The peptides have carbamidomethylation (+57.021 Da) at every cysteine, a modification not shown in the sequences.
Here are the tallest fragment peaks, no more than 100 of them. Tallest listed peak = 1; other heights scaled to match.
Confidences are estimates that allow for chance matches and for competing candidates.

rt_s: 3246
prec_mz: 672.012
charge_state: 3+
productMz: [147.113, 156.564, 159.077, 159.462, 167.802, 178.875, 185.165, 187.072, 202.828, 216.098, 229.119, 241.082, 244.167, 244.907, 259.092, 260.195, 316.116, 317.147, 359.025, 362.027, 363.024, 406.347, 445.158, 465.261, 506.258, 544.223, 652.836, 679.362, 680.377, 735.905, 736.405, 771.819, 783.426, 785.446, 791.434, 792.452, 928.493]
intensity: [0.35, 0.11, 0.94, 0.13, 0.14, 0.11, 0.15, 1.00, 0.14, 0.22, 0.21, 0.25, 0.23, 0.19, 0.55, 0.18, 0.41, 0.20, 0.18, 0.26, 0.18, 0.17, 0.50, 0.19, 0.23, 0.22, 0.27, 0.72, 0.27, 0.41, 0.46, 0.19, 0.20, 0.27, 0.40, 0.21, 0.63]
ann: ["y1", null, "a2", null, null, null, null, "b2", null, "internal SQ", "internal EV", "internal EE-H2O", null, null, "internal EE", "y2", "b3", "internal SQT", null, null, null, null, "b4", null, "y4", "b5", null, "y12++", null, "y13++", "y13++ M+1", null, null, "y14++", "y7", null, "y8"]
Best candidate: DAEEVISQTIHTIADMIK - 99%
Formula: C86H144N22O31S
Monoisotopic mass: 2013.0089 Da
Matched intensity: 71%
Cleavages seen: 10 of 17
Precursor neutral mass: 2013.014 Da

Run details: The biological material was derived from Sus scrofa domesticus. Sample details: material: decellularized heart extracellular matrix hydrogel. The proteins were cleaved with trypsin. Run on Q Exactive HF, fragmented with HCD.